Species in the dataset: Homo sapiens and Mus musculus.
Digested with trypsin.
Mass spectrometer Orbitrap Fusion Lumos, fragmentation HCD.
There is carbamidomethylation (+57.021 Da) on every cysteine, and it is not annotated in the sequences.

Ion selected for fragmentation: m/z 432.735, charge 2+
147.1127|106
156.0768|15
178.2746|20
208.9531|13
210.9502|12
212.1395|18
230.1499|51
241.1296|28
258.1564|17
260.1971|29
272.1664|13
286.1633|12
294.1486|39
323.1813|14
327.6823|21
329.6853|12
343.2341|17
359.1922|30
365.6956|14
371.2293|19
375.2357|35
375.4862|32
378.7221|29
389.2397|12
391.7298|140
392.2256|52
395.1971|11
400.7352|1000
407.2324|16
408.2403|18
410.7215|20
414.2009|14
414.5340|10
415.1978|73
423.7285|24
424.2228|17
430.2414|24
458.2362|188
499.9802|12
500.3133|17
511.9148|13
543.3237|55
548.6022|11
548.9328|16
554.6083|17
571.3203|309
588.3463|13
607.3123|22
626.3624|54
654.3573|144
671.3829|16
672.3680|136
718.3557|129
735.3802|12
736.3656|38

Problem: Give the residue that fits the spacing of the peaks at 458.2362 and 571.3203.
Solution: With a residue mass of 113.0841, leucine or isoleucine (L/I) matches the gap of 113.0841.

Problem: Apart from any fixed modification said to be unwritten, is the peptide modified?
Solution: Yes. Reportable: oxidation on M6.

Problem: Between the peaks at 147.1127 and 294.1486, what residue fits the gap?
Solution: Peak-to-peak difference 147.0359; matches methionine (M) with oxidation, residue mass 147.0354.

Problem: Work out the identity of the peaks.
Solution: 147.1127 = y_1 +K, 294.1486 = y_2 +M[Oxidation], 407.2324 = y_3 +L, 607.3123 = y_5 +AE, 258.1564 = b_2 +TR, 458.2362 = b_4 +AE, 571.3203 = b_5 +L, 286.1633 = b_5++, 718.3557 = b_6 +M[Oxidation], 230.1499 = y_2-CH4SO, 343.2341 = y_3-CH4SO, 241.1296 = b_2-NH3, 654.3573 = b_6-CH4SO, 430.2414 = a_4, 543.3237 = a_5, 400.7352 = parent-CH4SO++, 423.7285 = parent-H2O++, 424.2228 = parent-NH3++

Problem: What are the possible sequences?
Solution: TRAELM[Oxidation]K - 95%

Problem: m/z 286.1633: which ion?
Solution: At m/z 286.1633: b_5++, corresponding to the first 5 residues (TRAEL), charge 2+.